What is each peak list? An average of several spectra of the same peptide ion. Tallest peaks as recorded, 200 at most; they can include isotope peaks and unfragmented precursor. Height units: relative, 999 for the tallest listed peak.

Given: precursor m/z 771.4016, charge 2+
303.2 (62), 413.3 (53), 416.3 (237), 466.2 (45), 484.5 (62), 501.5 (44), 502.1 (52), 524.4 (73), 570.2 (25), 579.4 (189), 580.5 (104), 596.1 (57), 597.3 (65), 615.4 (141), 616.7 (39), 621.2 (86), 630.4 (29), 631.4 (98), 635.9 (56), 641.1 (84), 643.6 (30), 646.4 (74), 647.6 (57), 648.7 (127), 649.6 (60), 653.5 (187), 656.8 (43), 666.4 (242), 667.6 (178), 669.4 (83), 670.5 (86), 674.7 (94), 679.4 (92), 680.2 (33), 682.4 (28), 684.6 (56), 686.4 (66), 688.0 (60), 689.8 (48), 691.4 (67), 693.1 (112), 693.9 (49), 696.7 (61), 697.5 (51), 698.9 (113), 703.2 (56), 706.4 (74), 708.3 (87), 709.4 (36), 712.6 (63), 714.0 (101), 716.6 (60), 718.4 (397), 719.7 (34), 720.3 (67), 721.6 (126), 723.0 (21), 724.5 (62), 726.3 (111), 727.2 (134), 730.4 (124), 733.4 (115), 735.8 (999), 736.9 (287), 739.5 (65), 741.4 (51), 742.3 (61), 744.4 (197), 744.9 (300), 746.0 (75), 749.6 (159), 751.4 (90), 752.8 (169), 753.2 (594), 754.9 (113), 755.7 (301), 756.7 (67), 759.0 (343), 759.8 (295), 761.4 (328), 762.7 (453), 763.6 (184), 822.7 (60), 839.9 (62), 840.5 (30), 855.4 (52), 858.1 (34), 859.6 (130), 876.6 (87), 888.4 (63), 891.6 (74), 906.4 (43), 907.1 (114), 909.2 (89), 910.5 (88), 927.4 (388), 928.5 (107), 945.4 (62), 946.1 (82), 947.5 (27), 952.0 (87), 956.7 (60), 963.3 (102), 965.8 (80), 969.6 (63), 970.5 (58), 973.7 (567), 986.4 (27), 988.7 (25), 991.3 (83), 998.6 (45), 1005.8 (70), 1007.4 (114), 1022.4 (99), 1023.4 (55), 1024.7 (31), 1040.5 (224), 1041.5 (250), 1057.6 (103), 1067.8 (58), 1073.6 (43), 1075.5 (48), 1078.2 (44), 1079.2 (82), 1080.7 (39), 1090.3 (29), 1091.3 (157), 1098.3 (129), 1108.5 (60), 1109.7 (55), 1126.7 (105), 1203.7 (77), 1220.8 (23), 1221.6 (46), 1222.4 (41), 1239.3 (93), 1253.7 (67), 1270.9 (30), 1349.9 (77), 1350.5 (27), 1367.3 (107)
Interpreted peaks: 735.8 = y12²⁺ | 762.7 = parent-H2O²⁺ | 927.4 = y7 | 666.4 = y5 | 416.3 = y3 | 1040.5 = y8 | 744.4 = b7-H2O | 579.4 = y4 | 615.4 = b6 | 928.5 = y7 isotope | 1126.7 = b10 | 679.4 = y11²⁺ | 910.5 = y7-NH3 | 876.6 = b8 | 1253.7 = y10-NH3 | 597.3 = b6-H2O | 303.2 = y2 | 1108.5 = b10-H2O | 1221.6 = b11-H2O | 1222.4 = b11-H2O isotope
Proposed peptide: ALSTELFNSYIQR (near certain)
Monoisotopic mass: 1540.7886 Da | Matched intensity: 25% | Bond coverage: 8 of 12 | Protein match: SWI/SNF chromatin-remodeling complex subunit snf30 (snf30, Q9P7S6) | Organism: Schizosaccharomyces pombe

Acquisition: In terms of species, the sample is from Schizosaccharomyces pombe. The data were collected using CID fragmentation. Fragments were measured at unit resolution, so match them within 0.5 m/z.